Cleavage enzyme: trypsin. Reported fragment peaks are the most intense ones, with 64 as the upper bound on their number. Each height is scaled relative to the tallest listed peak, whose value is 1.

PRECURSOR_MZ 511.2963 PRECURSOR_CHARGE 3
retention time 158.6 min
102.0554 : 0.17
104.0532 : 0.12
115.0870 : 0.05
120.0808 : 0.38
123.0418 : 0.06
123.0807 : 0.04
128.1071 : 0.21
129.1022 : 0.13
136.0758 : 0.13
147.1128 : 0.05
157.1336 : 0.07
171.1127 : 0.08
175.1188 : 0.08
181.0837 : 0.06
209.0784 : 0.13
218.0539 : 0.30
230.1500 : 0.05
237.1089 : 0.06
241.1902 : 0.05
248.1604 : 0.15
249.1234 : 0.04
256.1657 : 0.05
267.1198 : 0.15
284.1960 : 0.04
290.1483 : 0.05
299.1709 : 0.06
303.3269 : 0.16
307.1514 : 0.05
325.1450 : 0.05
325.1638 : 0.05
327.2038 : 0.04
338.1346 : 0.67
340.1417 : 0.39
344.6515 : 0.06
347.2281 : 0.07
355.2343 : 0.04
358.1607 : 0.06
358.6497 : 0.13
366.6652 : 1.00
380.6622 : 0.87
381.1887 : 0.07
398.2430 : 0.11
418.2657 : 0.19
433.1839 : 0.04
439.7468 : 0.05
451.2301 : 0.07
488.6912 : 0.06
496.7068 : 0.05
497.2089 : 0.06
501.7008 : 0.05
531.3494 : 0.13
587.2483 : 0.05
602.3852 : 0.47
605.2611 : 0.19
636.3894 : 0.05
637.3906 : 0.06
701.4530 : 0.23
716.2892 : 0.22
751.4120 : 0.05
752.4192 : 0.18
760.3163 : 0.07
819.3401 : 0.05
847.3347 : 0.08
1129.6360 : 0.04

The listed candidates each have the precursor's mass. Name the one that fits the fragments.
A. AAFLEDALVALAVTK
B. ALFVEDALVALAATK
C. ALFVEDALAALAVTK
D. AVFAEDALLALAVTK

Answer: A (AAFLEDALVALAVTK).

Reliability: 0.99
Labelled peaks: 602.3852: y(6)+, 120.0808: Imm-F, 701.4530: y(7)+, 418.2657: y(4)+, 102.0554: Imm-E, 248.1604: y(2)+, 129.1022: y(1)-H2O+, 531.3494: y(5)+, 347.2281: y(3)+, 358.1607: internal-LED, 115.0870: a(2)+, 147.1128: y(1)+, 290.1483: b(3)+, 230.1500: y(2)-H2O+, 256.1657: internal-ALA, 284.1960: internal-ALV, 355.2343: internal-ALVA, 1129.6360: y(11)+